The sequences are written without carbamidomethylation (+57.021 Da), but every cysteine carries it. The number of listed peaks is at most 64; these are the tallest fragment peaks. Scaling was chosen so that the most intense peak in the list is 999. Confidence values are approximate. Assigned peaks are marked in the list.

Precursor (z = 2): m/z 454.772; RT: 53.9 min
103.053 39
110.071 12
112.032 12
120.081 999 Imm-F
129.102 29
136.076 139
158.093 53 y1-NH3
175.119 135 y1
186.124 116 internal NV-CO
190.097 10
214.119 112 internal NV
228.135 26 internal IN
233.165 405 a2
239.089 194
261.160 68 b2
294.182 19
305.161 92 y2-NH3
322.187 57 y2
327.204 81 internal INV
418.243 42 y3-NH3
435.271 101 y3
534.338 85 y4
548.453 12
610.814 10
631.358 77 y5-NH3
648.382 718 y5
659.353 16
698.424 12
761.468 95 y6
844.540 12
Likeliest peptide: FINVLFR (99%)
Modified residues: none
Calculated mass: 907.5280 Da
Explained intensity: 86%
Bond coverage: 6 of 6
Source protein: Uncharacterized protein (TPE_2660, S5ZR32)
Precursor neutral mass: 907.529 Da
Order not shown by the fragments: none

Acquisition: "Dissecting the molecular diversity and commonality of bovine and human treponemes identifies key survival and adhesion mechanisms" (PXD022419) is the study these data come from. Proteins were cut into peptides with trypsin. The instrument used was Q Exactive.